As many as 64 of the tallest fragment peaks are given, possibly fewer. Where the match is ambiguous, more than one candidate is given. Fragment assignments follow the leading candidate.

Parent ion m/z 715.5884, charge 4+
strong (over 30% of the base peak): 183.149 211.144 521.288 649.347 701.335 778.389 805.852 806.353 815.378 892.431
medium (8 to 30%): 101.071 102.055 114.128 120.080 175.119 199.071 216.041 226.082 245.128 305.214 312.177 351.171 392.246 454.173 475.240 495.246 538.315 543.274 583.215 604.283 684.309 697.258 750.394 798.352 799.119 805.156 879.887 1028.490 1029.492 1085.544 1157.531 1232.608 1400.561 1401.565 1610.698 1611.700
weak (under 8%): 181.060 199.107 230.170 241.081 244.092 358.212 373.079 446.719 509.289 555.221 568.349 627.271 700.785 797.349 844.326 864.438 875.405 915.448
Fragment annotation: imm. Q at 101.071; imm. E at 102.055; imm. F at 120.080; y1 at 175.119; PL-CO internal at 183.149; PL internal at 211.144; imm. Y(ph) at 216.041; EN-H2O internal at 226.082; EN internal at 244.092; FP internal at 245.128; tag ion at 305.214; y2 at 312.177; y5^2 at 351.171; PLF internal at 358.212; Y(ph)E internal at 373.079; b1 at 392.246; PIY(ph) internal at 454.173; y3 at 475.240; b2 at 521.288; PLFPI internal at 568.349; PIY(ph)E internal at 583.215; y4 at 604.283; b3 at 649.347; y5-NH3 at 684.309; PIY(ph)EN internal at 697.258; y10^2 at 700.785; y5 at 701.335; a4 at 750.394; b4 at 778.389; y6-NH3 at 798.352; y12^2 at 805.852; y12^2 iso1 at 806.353; y6 at 815.378; a5 at 864.438; b5-NH3 at 875.405; b5 at 892.431; y8 at 1028.490; b7-NH3 at 1085.544; y9 at 1157.531; b8-NH3 at 1232.608; y10 at 1400.561; y10 iso1 at 1401.565; y12 at 1610.698
Ranking: {"(tmtpro)-SEQENPLFPIY(ph)ENVNPEYHR": "99%"}
Formula: C119[13C]7H185N30[15N]2O42P | Calculated monoisotopic mass: 2858.3237 Da | Matched intensity: 84% | Bond coverage: 15 of 19 | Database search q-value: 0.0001 | Protein's organism: Homo sapiens | Order taken from the database: P6-F8, P9-I10, N13-V14

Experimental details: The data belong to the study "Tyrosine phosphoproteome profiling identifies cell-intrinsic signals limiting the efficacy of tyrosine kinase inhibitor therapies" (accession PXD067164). Origin (species): Homo sapiens. Urea lysis, reduction/alkylation, trypsin digestion, C18 desalting, TMTpro labelling and pooling, anti-phosphotyrosine (4G10, PT-66) immunoprecipitation plus Fe-NTA enrichment; 140-min C18 nanoLC gradient, DDA on Orbitrap Exploris 480. Sample details: material: cultured cancer cells; medium: RPMI-1640 with 10% FBS; extract: phosphotyrosine peptide immunoprecipitation then Fe-NTA enrichment. The protein sample was treated with trypsin for digestion. These are HCD spectra acquired on Orbitrap Exploris 480.